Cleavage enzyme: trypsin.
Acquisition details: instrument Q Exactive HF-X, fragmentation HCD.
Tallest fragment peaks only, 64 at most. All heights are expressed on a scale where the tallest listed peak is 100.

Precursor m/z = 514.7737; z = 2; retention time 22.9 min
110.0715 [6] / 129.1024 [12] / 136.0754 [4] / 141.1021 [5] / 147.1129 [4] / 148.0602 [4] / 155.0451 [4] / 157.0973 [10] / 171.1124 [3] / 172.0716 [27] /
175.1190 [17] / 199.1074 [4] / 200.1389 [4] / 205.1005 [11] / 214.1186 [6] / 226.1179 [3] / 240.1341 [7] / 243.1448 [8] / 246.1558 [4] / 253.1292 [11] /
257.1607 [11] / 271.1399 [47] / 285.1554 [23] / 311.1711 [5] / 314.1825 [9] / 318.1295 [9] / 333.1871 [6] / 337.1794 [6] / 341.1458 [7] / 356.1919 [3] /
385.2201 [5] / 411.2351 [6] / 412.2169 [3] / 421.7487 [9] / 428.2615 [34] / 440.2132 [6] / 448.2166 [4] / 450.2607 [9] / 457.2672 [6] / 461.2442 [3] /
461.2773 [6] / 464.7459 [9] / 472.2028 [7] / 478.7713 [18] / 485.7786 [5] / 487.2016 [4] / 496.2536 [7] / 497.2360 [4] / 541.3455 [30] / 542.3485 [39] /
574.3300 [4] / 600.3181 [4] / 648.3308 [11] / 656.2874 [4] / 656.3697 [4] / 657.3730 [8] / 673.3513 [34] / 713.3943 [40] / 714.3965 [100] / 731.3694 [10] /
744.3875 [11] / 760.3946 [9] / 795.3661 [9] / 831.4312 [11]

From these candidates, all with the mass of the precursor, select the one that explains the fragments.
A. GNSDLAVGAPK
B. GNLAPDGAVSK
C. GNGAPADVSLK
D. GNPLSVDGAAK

GNLAPDGAVSK, labeled B. Looking at matched b and y ions, we get 2 for A, 7 for B, 2 for C and 3 for D.

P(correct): 0.99
Peak identities: 147.1129 [y1], 673.3513 [y7], 337.1794 [y7++], 744.3875 [y8], 172.0716 [b2], 285.1554 [b3], 356.1919 [b4], 129.1024 [y1-H2O], 155.0451 [b2-NH3], 257.1607 [a3]